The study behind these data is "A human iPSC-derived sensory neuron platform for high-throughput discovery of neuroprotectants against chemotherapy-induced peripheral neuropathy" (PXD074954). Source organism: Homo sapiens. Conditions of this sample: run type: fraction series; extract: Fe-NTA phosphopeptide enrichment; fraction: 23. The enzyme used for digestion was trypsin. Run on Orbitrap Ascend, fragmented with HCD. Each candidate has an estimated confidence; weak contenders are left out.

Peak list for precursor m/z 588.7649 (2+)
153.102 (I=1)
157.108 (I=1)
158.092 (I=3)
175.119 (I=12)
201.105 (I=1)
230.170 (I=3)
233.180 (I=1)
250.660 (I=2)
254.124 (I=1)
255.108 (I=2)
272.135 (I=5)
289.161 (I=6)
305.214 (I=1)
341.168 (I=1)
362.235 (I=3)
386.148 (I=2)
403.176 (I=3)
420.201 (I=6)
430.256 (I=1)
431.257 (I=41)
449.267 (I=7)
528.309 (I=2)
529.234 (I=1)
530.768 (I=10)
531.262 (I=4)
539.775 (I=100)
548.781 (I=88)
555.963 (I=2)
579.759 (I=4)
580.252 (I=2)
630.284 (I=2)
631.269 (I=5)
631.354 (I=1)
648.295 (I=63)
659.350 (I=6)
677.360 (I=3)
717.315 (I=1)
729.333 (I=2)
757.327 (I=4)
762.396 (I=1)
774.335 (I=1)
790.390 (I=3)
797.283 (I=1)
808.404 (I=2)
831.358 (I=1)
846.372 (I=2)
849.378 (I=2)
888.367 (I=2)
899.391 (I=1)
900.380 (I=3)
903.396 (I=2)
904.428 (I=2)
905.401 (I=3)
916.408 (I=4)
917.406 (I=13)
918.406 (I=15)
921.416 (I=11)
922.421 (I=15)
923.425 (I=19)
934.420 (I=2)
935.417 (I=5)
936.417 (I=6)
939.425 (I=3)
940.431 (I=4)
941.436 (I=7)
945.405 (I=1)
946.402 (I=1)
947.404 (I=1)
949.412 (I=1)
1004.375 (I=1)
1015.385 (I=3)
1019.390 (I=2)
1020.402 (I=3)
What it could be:
#1 (tmtpro)-GS(ph)PMMNR	very strong
Theoretical neutral mass: 1175.5153 Da; Matched intensity: 51%; Bond coverage: 5 of 6; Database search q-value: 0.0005; Measured neutral mass: 1175.515 Da
Ion assignments:
ion	m/z
y1-H2O	157.108
y1-NH3	158.092
y1	175.119
y2-NH3	272.135
y2	289.161
whole tag	305.214
b1	362.235
y3-NH3	403.176
y3	420.201
b2-H3PO4	431.257
b3-H3PO4	528.309
b2	529.234
prec-H3PO4 2+	539.775
prec-H2O 2+	579.759
prec-NH3 2+	580.252
y5-NH3	631.269
y5	648.295
b4-H3PO4	659.350
y6-H3PO4	717.315
a4	729.333
b4	757.327
b5-H3PO4	790.390
y6-H2O	797.283
b5	888.367
b6-H3PO4	904.428